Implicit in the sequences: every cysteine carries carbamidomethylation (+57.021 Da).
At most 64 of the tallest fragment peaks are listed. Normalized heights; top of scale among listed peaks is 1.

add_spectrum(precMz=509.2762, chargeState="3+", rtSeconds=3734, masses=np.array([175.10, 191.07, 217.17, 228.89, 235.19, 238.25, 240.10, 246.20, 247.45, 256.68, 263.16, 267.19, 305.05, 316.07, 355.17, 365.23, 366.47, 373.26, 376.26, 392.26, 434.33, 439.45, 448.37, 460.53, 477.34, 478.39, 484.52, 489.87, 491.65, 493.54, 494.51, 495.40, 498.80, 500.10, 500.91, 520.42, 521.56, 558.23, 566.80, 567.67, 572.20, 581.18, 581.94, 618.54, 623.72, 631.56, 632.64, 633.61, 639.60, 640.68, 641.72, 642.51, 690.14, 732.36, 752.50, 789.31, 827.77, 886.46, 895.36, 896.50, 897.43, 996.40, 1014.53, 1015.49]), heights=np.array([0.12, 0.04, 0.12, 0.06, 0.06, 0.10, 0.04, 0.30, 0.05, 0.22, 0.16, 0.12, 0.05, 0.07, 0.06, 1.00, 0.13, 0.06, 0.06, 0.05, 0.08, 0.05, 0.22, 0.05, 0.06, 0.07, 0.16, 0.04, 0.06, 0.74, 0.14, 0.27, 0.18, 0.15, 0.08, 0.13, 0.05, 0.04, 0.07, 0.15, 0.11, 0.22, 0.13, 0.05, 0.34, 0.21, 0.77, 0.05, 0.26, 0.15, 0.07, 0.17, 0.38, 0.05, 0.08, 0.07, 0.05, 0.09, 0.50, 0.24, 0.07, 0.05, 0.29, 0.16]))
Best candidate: FDEK[Label:13C(6)]PDYLFLAR[Label:13C(6)] (almost certain)
Mods: a heavy SILAC label on K4 and a heavy SILAC label on R12
Elemental formula: C60[13C]12H104N16O20
Precursor mass error: +3.4 ppm
Intensity explained: 36%
Bonds covered: 5 of 11
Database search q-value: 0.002
Protein: Casein kinase I homolog HRR25 (HRR25, P29295)
Location: 260-271
Measured neutral mass: 1524.807 Da
Order taken from the database: K4-L8, L10-R12
Fragment matches:
y4 2+ 256.68
b2 263.16
y3 365.23
b3 392.26
y4-NH3 495.40
b8-H2O 2+ 498.80
b9 2+ 581.18
y10 2+ 632.64
y11 2+ 690.14
b8 1014.53
b8 isotope 1015.49

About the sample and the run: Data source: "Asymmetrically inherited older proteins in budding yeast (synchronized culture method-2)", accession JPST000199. Sample origin: Saccharomyces cerevisiae. Sample conditions: run type: fraction series; material: mother cells; time: one synchronized cell cycle from virgin G1 cells; fraction: 3. Peptides were produced with trypsin as the protease. Analysis was carried out on LTQ Orbitrap. Fragment m/z values are accurate only to about 0.5.